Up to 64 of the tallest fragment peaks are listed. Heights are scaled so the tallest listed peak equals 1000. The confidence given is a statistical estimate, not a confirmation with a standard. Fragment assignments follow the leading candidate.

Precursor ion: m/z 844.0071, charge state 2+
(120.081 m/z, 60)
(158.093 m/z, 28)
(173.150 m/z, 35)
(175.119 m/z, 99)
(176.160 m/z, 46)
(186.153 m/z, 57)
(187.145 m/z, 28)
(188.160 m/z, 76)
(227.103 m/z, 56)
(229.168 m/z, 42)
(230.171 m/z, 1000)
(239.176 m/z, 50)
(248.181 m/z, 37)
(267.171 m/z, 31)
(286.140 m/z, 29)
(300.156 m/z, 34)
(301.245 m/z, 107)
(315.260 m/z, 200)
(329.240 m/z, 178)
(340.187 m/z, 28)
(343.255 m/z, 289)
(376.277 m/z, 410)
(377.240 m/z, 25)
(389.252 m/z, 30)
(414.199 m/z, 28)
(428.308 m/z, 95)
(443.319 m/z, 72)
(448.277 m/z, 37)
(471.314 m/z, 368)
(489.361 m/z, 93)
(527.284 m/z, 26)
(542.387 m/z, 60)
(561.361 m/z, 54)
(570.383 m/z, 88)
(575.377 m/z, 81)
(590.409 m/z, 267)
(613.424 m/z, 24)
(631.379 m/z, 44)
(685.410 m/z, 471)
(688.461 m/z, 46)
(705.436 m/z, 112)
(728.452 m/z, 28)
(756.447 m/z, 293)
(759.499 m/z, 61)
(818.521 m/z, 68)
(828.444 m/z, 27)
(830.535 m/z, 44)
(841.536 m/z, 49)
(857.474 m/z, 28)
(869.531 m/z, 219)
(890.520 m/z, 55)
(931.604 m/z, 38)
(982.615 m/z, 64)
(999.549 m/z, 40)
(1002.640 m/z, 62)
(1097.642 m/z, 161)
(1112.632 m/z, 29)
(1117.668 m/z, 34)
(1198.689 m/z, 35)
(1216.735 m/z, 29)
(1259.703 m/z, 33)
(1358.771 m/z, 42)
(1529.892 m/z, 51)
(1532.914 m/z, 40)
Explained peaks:
| m/z | ion |
|---|---|
| 175.119 | y1 |
| 389.252 | y3 |
| 631.379 | y5 |
| 857.474 | y7 |
| 999.549 | y9 |
| 1112.632 | y10 |
| 1259.703 | y11 |
| 1358.771 | y12 |
| 329.240 | b1 |
| 428.308 | b2 |
| 575.377 | b3 |
| 688.461 | b4 |
| 759.499 | b5 |
| 830.535 | b6 |
| 158.093 | y1-NH3 |
| 301.245 | a1 |
| 120.081 | F immonium |
| 230.171 | intact tag |
Putative IDs:
1. [TMT6plex]-VVFIAAPELETLR	99%
PTMs: a TMT 6/10/11-plex tag on the N-terminus
Theoretical neutral mass: 1685.9919 Da
Precursor error: +4.6 ppm
Intensity explained: 32%
From protein: Protein PALS2 (Pals2, Q9JLB0)
Protein's organism: Mus musculus
Observed mass: 1686.000 Da
Order taken from the database: P7-E8, L9-E10, T11-L12

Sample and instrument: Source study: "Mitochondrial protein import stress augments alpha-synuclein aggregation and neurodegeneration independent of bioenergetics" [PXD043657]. Sample organism: Mus musculus. Sample conditions: material: spinal cord, Triton X-100 insoluble fraction; extract: 0.5% Triton X-100 insoluble fraction. Digestion protease: trypsin. Instrument of acquisition: Orbitrap Fusion Lumos.